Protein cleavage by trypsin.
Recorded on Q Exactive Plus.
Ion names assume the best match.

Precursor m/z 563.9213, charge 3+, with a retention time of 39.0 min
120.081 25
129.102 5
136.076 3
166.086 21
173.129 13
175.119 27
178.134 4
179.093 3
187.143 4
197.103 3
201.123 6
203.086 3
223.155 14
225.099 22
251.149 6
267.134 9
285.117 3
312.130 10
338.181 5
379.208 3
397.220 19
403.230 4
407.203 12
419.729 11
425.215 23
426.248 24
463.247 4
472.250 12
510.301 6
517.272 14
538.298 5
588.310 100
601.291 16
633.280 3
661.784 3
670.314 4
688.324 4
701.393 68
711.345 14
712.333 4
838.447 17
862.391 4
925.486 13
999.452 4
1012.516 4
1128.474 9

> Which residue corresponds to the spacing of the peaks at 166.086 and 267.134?
Taking the difference yields 101.048, in agreement with threonine (T), residue mass 101.048.

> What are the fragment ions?
y1: 166.09
y2: 267.13
b4: 472.25
b5: 601.29
b6: 688.32
b8: 862.39
b9: 999.45
b10: 1128.47
b11^2: 633.28
b12^2: 661.78
b6-H2O: 670.31
F immonium: 120.08

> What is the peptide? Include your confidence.
RDSIESSSHEHGTTF - secure